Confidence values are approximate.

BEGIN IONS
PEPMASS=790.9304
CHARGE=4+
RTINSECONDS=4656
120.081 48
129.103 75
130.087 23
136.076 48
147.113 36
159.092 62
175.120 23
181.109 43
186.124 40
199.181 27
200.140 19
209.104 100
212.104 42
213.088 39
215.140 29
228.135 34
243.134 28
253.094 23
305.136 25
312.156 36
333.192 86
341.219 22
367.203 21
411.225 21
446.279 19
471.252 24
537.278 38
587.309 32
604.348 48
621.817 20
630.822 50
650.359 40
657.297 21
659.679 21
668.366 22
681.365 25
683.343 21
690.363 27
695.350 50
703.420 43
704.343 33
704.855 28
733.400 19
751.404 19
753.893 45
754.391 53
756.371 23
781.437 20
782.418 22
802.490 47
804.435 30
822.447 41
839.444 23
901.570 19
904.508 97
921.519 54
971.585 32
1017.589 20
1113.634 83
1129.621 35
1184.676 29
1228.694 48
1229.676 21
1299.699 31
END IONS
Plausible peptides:
1. HANTLITAVHDSFVAVGKDAPDVVVSAIWK (99%)
Modified residues: none
Calculated mass: 3159.6717 Da
Error: +6.6 ppm
Cleavages seen: 18 of 29
Protein match: Telomere-associated protein RIF1 (RIF1, Q5UIP0)
Organism: Homo sapiens
Ions assigned: 120.081 [F immonium] | 129.103 [y1-H2O] | 130.087 [y1-NH3] | 147.113 [y1] | 159.092 [W immonium] | 181.109 [a2] | 186.124 [internal GK] | 209.104 [b2] | 213.088 [internal PD] | 215.140 [internal TL] | 228.135 [internal AVG] | 253.094 [internal HD] | 305.136 [b3-H2O] | 312.156 [internal PDV] | 333.192 [y2] | 367.203 [b7-H2O++] | 411.225 [internal PDVV] | 446.279 [y3] | 537.278 [b5] | 587.309 [b11++] | 604.348 [y5] | 621.817 [b12-H2O++] | 630.822 [b12++] | 650.359 [b6] | 659.679 [b19+++] | 695.350 [b13-H2O++] | 703.420 [y6] | 733.400 [b7-H2O] | 751.404 [b7] | 753.893 [b14++] | 754.391 [b14++ M+1] | 802.490 [y7] | 804.435 [b8-H2O] | 822.447 [b8] | 921.519 [b9] | 1113.634 [y10] | 1184.676 [y11] | 1299.699 [y12]

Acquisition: Source species: Homo sapiens. Sample details: strain: HEK293T; material: cells; genotype: SFB tag knock-in at endogenous RIF1 N-terminus; treatment: bait: SFB-RIF1; extract: soluble fraction, tandem affinity purification. The protease here was trypsin. The instrument was Q Exactive HF, and the fragmentation method was HCD.